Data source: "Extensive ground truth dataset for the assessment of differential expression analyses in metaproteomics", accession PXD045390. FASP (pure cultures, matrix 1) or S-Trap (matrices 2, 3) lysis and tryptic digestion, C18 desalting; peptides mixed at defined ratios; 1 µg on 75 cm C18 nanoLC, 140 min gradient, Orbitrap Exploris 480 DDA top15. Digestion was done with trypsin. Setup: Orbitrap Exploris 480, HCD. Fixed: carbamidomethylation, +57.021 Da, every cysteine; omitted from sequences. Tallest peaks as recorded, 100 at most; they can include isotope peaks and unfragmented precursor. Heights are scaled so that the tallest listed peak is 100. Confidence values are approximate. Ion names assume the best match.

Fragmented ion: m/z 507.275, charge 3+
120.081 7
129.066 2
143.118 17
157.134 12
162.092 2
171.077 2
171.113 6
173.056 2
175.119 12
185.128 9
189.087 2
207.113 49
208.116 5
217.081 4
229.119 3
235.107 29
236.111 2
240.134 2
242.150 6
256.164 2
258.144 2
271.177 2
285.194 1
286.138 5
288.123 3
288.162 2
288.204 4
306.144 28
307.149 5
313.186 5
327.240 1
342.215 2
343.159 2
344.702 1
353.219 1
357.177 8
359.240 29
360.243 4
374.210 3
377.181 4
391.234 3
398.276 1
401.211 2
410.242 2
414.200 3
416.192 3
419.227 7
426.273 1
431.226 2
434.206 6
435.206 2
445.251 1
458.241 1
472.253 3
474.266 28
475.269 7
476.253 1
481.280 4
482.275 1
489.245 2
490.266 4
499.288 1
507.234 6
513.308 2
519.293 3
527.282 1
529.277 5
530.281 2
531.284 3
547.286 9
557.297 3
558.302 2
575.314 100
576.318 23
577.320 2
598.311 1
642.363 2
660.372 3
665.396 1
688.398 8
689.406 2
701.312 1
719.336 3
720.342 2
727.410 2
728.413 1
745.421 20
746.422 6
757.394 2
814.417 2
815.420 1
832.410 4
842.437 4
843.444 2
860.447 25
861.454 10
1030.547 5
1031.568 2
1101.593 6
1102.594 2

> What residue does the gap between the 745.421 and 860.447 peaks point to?
The observed gap, 115.026, agrees with the residue mass of aspartate (D), 115.027.

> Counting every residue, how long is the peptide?
Number of residues: 15.

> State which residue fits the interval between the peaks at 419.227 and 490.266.
A difference of 71.039 is observed; it matches alanine (A), residue mass 71.037.

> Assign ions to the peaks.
{"120.081": "F immonium", "129.066": "int. AG", "143.118": "int. GI-CO", "157.134": "int. AI-CO", "171.113": "int. GI", "173.056": "int. DG", "175.119": "y1", "185.128": "int. AI", "189.087": "int. TD-CO", "207.113": "a2", "208.116": "a2 13C", "217.081": "int. TD", "229.119": "int. ID", "235.107": "b2", "236.111": "b2 13C", "242.150": "int. IAG", "256.164": "int. AIA", "271.177": "y2-NH3", "286.138": "int. GID", "288.162": "y5²⁺", "288.204": "y2", "306.144": "b3", "307.149": "b3 13C", "313.186": "int. AIAG", "342.215": "y3-NH3", "343.159": "int. GIDG", "344.702": "y6²⁺", "357.177": "int. AGID", "359.240": "y3", "360.243": "y3 13C", "391.234": "a4", "419.227": "b4", "472.253": "b5-H2O", "474.266": "y4", "475.269": "y4 13C", "490.266": "b5", "519.293": "a6", "529.277": "b6-H2O", "530.281": "b6-H2O 13C", "547.286": "b6", "575.314": "y5", "576.318": "y5 13C", "577.320": "y5 13C2", "642.363": "b7-H2O", "660.372": "b7", "688.398": "y6", "689.406": "y6 13C", "727.410": "y7-H2O", "728.413": "y7-H2O 13C", "745.421": "y7", "746.422": "y7 13C", "757.394": "b8-H2O", "842.437": "y8-H2O", "843.444": "y8-H2O 13C", "860.447": "y8", "861.454": "y8 13C", "1030.547": "y10", "1101.593": "y11", "1102.594": "y11 13C"}

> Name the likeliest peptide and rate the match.
1. SFAIAGIDGITDALR (99%)

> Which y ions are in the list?
y1, y2, y3, y4, y5, y6, y7, y8, y10 and y11.

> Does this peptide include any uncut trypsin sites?
None.

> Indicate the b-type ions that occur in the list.
b2, b3, b4, b5, b6 and b7.